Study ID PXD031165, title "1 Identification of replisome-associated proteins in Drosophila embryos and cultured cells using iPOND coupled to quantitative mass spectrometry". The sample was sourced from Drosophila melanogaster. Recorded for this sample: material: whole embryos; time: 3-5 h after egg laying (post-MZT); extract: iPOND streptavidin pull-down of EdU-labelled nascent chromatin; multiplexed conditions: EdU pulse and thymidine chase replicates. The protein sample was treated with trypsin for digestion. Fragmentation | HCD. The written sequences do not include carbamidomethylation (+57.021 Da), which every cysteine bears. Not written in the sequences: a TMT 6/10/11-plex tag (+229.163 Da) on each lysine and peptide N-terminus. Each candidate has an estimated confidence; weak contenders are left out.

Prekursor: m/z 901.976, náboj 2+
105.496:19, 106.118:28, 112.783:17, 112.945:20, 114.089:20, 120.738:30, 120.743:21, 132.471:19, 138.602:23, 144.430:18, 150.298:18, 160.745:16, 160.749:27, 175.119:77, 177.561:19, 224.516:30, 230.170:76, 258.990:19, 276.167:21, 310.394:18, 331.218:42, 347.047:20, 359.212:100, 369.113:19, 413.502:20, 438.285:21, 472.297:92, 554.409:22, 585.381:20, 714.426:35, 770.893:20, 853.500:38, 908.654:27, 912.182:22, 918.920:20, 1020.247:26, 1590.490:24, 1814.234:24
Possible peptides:
* ELIERPESETNTR | 0.99
PTMs: only the fixed ones; Molecular formula: C72[13C]4H128N21[15N]O28; Theoretical neutral mass: 1801.9373 Da; Matched intensity: 44%; Bonds covered: 6 of 12; Source protein: Host cell factor (Hcf, Q9V4C8); Location: 1220-1232; Protein's organism: Drosophila melanogaster; Neutral mass: 1801.937 Da; Order not fixed by the main ion series: R5-N11
Annotated peaks:
- y1, 175.119
- y2, 276.167
- b1, 359.212
- b2, 472.297
- b3, 585.381
- b4, 714.426
- b5-NH3, 853.500
- a1, 331.218
- whole tag, 230.170